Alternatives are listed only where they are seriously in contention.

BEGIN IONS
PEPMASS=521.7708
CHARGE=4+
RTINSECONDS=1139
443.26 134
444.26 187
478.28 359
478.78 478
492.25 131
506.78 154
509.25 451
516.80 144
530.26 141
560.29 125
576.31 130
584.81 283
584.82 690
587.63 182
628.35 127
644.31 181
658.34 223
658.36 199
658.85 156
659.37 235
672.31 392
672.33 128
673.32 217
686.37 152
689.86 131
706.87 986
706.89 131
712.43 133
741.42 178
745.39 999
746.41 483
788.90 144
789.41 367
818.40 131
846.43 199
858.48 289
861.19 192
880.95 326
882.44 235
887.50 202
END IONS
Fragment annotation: 746.41 y(6), 584.82 y(9)^2, 658.34 y(10)^2, 706.87 y(11)^2, 880.95 y(14)^2, 587.63 y(14)^3, 509.25 b(5), 672.31 b(6), 443.26 y(7)-NH3^2, 644.31 a(6)
Leading candidate: SHVANYPFHERPPTYLR
Assignment confidence: 90%
Mods: none
Molecular formula: C96H138N28O25
Precursor mass error: +7.3 ppm
Matched intensity: 38%
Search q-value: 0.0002
Protein: Lipase maturation factor 2 (Lmf2, Q8C3X8)
Protein's organism: Mus musculus

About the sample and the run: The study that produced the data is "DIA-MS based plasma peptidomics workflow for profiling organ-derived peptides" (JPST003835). Species of origin: Mus musculus. Recorded for this sample: material: liver; extract: endogenous peptide extract. Prep note: protease digestion skipped. Instrument used: timsTOF HT.